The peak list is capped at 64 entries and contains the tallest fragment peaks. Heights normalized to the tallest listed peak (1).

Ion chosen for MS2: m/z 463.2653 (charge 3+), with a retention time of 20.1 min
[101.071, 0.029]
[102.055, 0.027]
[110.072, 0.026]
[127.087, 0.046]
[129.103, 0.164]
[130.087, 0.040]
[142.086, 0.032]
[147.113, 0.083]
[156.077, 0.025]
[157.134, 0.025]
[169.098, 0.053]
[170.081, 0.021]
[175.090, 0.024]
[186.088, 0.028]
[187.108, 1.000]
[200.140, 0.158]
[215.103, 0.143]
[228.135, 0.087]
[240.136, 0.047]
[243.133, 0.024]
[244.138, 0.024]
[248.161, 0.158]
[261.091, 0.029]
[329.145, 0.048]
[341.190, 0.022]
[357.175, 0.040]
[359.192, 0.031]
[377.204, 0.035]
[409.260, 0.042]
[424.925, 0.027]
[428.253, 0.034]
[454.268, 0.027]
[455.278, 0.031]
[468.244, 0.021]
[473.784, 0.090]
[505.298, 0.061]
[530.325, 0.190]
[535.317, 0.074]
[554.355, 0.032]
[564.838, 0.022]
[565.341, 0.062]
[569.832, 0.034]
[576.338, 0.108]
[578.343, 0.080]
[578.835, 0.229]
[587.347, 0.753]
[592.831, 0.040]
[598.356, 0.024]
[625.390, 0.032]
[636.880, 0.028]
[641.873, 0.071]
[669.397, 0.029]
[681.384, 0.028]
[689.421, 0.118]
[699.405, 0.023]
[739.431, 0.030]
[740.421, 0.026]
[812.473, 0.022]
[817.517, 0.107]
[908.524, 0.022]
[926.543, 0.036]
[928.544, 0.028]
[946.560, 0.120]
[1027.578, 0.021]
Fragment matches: 102.055 -> imm E; 129.103 -> y1-H2O; 130.087 -> y1-NH3; 147.113 -> y1; 187.108 -> a2; 200.140 -> int AK; 215.103 -> b2; 228.135 -> int NL; 243.133 -> int LE; 248.161 -> y2; 329.145 -> b3; 357.175 -> int NLE; 359.192 -> y3-H2O; 377.204 -> y3; 409.260 -> y7^2+; 424.925 -> y11^3+; 473.784 -> y8^2+; 505.298 -> y4; 530.325 -> y9^2+; 576.338 -> y5; 578.343 -> y10-H2O^2+; 578.835 -> y10-NH3^2+; 587.347 -> y10^2+; 636.880 -> y11^2+; 689.421 -> y6; 817.517 -> y7; 928.544 -> y8-H2O; 946.560 -> y8
Best hit: DVNLEKLAKETK
Estimated confidence: 0.99
Next best: -
Modifications: none; Monoisotopic mass: 1386.7718 Da; Taxon: Methanococcus maripaludis; Measured neutral mass: 1386.774 Da; Order not shown by the fragments: none

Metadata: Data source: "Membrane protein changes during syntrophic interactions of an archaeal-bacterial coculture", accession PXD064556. The study covers Nitratidesulfovibrio vulgaris str. Hildenborough and Methanococcus maripaludis S2. The sample: treatment: monoculture; material: whole cells; medium: CCMA medium, anaerobic, 37 °C; time: stationary phase. Proteolysis was carried out with trypsin. Acquisition: HCD on Orbitrap Exploris 480.